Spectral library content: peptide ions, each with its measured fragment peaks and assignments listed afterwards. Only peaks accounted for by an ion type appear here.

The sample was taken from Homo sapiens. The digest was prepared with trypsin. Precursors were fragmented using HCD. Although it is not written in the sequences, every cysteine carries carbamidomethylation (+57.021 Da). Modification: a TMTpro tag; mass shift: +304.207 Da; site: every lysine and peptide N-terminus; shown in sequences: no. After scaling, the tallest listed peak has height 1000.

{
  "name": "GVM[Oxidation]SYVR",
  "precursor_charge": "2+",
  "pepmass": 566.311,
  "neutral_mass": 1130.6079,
  "peakList": [[136.075, 192, "imm. Y"], [158.092, 110, "y1-NH3"], [175.118, 328, "y1"], [257.160, 46, "y2-NH3"], [305.213, 105, "intact tag"], [362.235, 28, "b1"], [433.308, 178, "a2"], [437.248, 42, "y3"], [461.303, 94, "b2"], [524.280, 44, "y4"], [534.311, 1000, "parent-CH4SO++"], [544.338, 27, "b3-CH4SO"], [631.369, 54, "b4-CH4SO"], [794.431, 41, "b5-CH4SO"], [858.432, 26, "b5"]]
}
Chance of being right: 0.99

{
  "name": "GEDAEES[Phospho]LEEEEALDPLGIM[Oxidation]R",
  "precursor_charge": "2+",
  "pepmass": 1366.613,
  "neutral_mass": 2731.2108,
  "peakList": [[158.092, 26, "y1-NH3"], [175.119, 133, "y1"], [258.155, 20, "y2-CH4SO"], [268.165, 110, "int. PLG"], [305.213, 39, "intact tag"], [362.235, 39, "b1"], [381.249, 24, "int. PLGI"], [428.261, 31, "y4-CH4SO"], [491.277, 46, "b2"], [492.259, 26, "y4"], [606.303, 251, "b3"], [638.396, 1000, "y6-CH4SO"], [677.340, 65, "b4"], [702.394, 411, "y6"], [753.422, 26, "y7-CH4SO"], [778.389, 26, "a5"], [806.383, 112, "b5"], [817.421, 23, "y7"], [935.427, 64, "b6"], [937.543, 29, "y9-CH4SO"], [1004.446, 80, "b7-H3PO4"], [1117.532, 36, "b8-H3PO4"], [1246.571, 27, "b9-H3PO4"], [1324.669, 22, "y12-CH4SO"], [1325.671, 24, "y12-CH4SO isotope"], [1358.104, 22, "parent-NH3++"], [1453.714, 21, "y13-CH4SO"], [1633.695, 22, "b12-H3PO4"], [1817.823, 20, "b14-H3PO4"], [1932.848, 93, "b15-H3PO4"], [1933.850, 179, "b15-H3PO4 isotope"], [2030.815, 24, "b15"], [2031.821, 51, "b15 isotope"]]
}
Chance of being right: 0.99